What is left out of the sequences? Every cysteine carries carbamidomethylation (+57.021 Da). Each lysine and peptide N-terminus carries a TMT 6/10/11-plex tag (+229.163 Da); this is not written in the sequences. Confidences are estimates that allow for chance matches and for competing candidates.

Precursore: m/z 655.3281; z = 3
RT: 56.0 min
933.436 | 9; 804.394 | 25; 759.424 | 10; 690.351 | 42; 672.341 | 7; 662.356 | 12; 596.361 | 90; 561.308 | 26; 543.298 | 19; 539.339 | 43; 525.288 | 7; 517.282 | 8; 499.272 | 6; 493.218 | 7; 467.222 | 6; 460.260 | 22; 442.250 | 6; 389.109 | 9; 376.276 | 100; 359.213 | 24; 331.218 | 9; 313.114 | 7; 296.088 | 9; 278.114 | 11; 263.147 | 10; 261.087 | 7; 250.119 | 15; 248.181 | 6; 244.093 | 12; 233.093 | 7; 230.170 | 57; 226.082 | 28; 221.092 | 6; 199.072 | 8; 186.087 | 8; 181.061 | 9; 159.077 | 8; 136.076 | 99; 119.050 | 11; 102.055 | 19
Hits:
1) ETTENESANYGYK (confident)
Monoisotopic mass: 1962.9576 Da; Error: +2.5 ppm; Bond coverage: 10 of 12; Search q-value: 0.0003; Protein match: Photosystem II protein D1 (psbA, Q4G3F2); Residues: 226-238; Neutral mass: 1962.962 Da
Annotated peaks: 102.055 [imm E], 136.076 [imm Y], 159.077 [internal SA], 186.087 [internal AN], 221.092 [internal YG], 226.082 [internal EN-H2O], 230.170 [cleaved tag], 244.093 [internal EN], 250.119 [internal NY-CO], 278.114 [internal NY], 331.218 [a1], 359.213 [b1], 376.276 [y1], 442.250 [b2-H2O], 460.260 [b2], 539.339 [y2], 543.298 [b3-H2O], 561.308 [b3], 596.361 [y3], 662.356 [a4], 672.341 [b4-H2O], 690.351 [b4], 759.424 [y4], 804.394 [b5], 933.436 [b6]

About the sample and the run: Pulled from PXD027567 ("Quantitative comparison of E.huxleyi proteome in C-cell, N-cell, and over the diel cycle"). In terms of species, the sample is from Emiliania huxleyi. The digesting enzyme was trypsin. The mass spectrometer used was Q Exactive HF, with HCD as the fragmentation method.